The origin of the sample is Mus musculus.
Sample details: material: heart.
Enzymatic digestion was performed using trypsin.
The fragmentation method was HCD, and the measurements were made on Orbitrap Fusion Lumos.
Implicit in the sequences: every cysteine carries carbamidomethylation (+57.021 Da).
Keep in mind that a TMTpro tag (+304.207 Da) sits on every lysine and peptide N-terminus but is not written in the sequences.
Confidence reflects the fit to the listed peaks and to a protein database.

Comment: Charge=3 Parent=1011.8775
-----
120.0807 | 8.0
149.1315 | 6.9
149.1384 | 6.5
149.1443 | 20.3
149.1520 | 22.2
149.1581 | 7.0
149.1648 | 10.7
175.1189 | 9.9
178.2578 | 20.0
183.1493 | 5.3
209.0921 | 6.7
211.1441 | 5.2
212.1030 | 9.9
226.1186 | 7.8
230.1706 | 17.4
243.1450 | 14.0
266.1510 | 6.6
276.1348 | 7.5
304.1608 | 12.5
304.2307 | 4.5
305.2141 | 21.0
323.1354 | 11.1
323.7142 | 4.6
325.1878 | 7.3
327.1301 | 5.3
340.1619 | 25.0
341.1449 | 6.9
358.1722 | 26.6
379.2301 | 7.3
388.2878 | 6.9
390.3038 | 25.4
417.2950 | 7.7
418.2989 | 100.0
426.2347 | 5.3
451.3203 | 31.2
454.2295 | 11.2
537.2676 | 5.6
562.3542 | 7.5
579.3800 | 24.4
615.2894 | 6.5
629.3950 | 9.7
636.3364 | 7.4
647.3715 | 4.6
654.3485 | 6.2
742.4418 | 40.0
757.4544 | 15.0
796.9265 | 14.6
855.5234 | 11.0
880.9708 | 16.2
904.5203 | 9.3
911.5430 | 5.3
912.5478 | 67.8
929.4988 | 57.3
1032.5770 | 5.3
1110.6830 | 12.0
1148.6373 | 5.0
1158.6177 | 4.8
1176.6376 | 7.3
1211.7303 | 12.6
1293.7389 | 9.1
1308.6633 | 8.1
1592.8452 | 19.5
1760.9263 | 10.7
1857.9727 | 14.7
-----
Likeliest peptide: IPNQFQGSPPAPSDESVKIEER [99%]
Modified residues: only the fixed ones; Calculated monoisotopic mass: 3032.6064 Da; Share of listed intensity explained: 46%; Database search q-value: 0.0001; Neutral mass: 3032.611 Da
Labelled peaks: 418.2989 -> b1, 929.4988 -> y14++, 390.3038 -> a1, 340.1619 -> PNQ internal, 305.2141 -> tag ion, 1592.8452 -> y11, 880.9708 -> y13++, 757.4544 -> b4, 1857.9727 -> y14, 796.9265 -> y11++, 304.1608 -> y2, 1760.9263 -> y13, 175.1189 -> y1, 629.3950 -> b3, 904.5203 -> b5, 1293.7389 -> y8, 1308.6633 -> y21++, 120.0807 -> F immonium, 1176.6376 -> b8, 266.1510 -> PPA internal, 615.2894 -> PNQFQ internal, 1032.5770 -> b6, 1148.6373 -> a8, 1158.6177 -> b8-H2O, 647.3715 -> y8++